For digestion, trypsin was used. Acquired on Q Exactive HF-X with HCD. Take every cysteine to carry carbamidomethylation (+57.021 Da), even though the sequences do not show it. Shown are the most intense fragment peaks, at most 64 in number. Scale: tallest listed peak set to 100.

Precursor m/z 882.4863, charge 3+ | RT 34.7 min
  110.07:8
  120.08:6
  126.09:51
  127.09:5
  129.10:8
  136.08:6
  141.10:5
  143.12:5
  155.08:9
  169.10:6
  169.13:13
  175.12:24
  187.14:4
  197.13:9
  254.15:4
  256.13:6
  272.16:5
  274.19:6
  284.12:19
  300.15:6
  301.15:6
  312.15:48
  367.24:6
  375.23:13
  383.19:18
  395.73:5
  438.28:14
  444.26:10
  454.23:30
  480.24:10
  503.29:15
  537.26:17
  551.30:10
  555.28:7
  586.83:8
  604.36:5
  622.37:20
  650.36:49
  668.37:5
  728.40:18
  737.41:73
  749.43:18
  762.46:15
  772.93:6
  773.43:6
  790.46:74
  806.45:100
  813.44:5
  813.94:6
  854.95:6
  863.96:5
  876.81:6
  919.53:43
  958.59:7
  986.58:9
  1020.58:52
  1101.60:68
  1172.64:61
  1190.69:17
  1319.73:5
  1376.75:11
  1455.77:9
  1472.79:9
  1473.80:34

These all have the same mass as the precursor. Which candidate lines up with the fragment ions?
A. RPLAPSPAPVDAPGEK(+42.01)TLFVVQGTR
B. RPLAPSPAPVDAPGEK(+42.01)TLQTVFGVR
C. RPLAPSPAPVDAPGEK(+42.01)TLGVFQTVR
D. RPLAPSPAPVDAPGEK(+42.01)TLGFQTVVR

C. Matches (b and y ions) = 24 for A, 25 for B, 28 for C and 26 for D.

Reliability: 0.99
Peak assignments:
- imm. F, 120.08
- imm. K(ac)-NH3, 126.09
- PG-CO internal, 127.09
- AP-CO internal, 141.10
- imm. K(ac), 143.12
- PG internal, 155.08
- AP internal, 169.10
- PV-CO internal, 169.13
- y1, 175.12
- PV internal, 197.13
- APS internal, 256.13
- K(+42.01)T internal, 272.16
- y2, 274.19
- DAP internal, 284.12
- EK(+42.01) internal, 300.15
- PVD internal, 312.15
- b3, 367.24
- y3, 375.23
- APVD internal, 383.19
- b8++, 395.73
- b4, 438.28
- b9++, 444.26
- PGEK(+42.01) internal, 454.23
- PAPVD internal, 480.24
- y4, 503.29
- PVDAPG internal, 537.26
- b11++, 551.30
- PGEK(+42.01)T internal, 555.28
- b12++, 586.83
- b6-H2O, 604.36
- b6, 622.37
- y5, 650.36
- y13-H2O++, 728.40
- y13++, 737.41
- y6, 749.43
- a8, 762.46
- y14++, 772.93
- b8-NH3, 773.43
- b8, 790.46
- y7, 806.45
- b16++, 813.44
- b16++ isotope, 813.94
- b17-H2O++, 854.95
- b17++, 863.96
- p-NH3+++, 876.81
- y8, 919.53
- a10, 958.59
- b10, 986.58
- y9, 1020.58
- b11, 1101.60
- b12, 1172.64
- y10, 1190.69
- y11, 1319.73
- y12, 1376.75
- y13, 1473.80